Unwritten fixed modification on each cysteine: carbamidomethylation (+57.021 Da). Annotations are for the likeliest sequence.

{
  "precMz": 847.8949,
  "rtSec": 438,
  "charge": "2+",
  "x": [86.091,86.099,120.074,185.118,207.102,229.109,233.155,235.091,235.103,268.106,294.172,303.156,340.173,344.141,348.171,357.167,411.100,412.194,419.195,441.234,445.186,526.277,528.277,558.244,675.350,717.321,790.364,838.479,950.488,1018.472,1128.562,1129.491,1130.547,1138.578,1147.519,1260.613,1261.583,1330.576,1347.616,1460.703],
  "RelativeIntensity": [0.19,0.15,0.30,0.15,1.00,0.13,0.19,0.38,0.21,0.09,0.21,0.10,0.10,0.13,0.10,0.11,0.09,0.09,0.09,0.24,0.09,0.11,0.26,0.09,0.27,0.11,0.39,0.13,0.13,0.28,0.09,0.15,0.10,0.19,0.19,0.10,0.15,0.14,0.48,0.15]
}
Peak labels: 528.277 [y4], 675.350 [y5], 790.364 [y6], 1018.472 [y8], 1260.613 [y10], 1347.616 [y11], 1460.703 [y12], 1330.576 [y11-17], 344.141 [internal-DLD], 86.099 [imm. L/I]
Ranking:
1. SFLSNQDLDFSFFK [very high, 99%]
Precursor error: -13.9 ppm
Matched intensity: 31%
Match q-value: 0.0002
Residues the ladder does not order: S1-F2, N5-Q6, D7-L8, S11-K14

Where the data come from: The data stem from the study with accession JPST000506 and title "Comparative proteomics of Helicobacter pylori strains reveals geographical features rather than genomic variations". Recorded for this sample: organism: Helicobacter pylori. Protein digestion was performed with trypsin.